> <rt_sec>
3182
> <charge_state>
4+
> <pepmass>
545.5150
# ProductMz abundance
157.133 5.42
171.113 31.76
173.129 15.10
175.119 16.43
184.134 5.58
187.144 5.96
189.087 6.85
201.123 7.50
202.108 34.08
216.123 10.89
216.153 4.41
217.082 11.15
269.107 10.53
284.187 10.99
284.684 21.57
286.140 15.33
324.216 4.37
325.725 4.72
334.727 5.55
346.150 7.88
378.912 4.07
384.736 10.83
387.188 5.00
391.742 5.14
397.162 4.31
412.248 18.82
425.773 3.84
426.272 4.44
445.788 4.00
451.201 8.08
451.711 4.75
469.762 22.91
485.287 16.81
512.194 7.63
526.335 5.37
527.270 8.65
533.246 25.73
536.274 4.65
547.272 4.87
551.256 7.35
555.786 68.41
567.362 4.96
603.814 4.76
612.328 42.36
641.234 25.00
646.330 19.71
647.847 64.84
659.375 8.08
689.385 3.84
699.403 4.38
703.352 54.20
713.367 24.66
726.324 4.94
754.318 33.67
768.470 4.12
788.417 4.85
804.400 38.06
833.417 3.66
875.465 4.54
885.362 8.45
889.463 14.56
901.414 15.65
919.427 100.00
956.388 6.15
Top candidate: MHQDELMALGDDELIHRR
Estimated probability: 99%
Next best: none close
Chemical formula: C90H147N29O30S2
Monoisotopic mass: 2178.0310 Da
Protein: carbonic anhydrase (Esi_0368_0022, D8LLJ1)
Location: 303-320
Taxon: Ectocarpus siliculosus
Precursor neutral mass: 2178.031 Da
Order not fixed by the main ion series: M1-H2, E13-R17
Ions assigned:
y1 175.119
b2 269.107
internal LGD 286.140
b3 397.162
y6++ 412.248
y7++ 469.762
b4 512.194
y8++ 527.270
y9-NH3++ 547.272
y9++ 555.786
y10-NH3++ 603.814
y10++ 612.328
b5 641.234
y11++ 647.847
y12++ 713.367
a6 726.324
b6 754.318
b7 885.362
b8 956.388

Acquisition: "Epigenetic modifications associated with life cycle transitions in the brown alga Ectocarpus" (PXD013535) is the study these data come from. Origin (species): Ectocarpus siliculosus. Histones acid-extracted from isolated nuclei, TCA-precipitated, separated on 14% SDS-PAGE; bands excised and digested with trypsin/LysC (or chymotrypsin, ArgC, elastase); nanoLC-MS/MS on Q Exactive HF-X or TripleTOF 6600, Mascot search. Sample details: strain: Ec32; material: histones from isolated nuclei; extract: acid-extracted histones, SDS-PAGE gel band, protease digest. The enzyme used for digestion was trypsin. How were the spectra acquired? On Q Exactive HF-X, using HCD.